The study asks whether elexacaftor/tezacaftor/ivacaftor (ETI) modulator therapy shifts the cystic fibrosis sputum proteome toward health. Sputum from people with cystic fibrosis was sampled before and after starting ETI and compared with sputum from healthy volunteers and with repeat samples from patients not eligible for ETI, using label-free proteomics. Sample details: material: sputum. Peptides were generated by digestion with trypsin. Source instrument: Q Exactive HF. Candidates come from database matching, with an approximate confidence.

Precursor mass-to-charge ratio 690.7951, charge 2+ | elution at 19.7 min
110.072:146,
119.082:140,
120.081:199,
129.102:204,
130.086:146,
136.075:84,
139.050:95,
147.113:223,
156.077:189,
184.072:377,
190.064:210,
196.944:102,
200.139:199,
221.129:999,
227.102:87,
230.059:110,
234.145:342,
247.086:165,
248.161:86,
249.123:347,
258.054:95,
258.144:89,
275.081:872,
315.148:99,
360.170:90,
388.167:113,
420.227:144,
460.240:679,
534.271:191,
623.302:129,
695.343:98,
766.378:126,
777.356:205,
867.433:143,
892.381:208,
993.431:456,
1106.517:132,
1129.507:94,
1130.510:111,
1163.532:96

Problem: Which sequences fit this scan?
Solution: (cam)-C(cam)GLTDNENC(cam)LK 90%

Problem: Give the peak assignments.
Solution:
* 275.081 = b2
* 993.431 = y8
* 147.113 = y1
* 190.064 = a1
* 892.381 = y7
* 777.356 = y6
* 129.102 = y1-H2O
* 534.271 = y4
* 247.086 = a2
* 130.086 = y1-NH3
* 420.227 = y3
* 1106.517 = y9
* 388.167 = b3
* 1163.532 = y10
* 360.170 = a3